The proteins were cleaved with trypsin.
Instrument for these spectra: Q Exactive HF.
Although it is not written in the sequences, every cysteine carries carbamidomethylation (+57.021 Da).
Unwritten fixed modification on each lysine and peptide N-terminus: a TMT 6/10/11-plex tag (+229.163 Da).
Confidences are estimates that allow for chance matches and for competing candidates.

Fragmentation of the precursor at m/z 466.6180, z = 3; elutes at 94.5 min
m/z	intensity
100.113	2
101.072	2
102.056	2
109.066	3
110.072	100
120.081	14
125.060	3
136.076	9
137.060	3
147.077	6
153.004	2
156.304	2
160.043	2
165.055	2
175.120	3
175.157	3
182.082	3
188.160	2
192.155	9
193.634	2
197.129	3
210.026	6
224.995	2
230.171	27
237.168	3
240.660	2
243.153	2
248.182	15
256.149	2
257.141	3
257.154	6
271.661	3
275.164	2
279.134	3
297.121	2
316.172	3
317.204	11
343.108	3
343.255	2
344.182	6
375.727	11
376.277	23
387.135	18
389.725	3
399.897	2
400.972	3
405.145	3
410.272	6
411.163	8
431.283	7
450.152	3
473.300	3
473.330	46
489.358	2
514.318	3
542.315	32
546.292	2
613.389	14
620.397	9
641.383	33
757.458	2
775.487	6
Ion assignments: 101.07 = imm Q, 110.07 = imm H, 120.08 = imm F, 230.17 = intact tag, 237.17 = y2++, 317.20 = b1, 376.28 = y1, 389.73 = b5++, 473.33 = y2, 514.32 = a3, 542.32 = b3, 613.39 = a4, 620.40 = y3, 641.38 = b4, 757.46 = y4
Top hit: SPQVHFPK
Match probability: 99%
Modified residues: only the fixed ones | Precursor error: +6.4 ppm | Backbone bonds with an ion: 6 of 7 | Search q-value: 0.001 | Observed mass: 1396.832 Da | Residues the ladder does not order: P2-Q3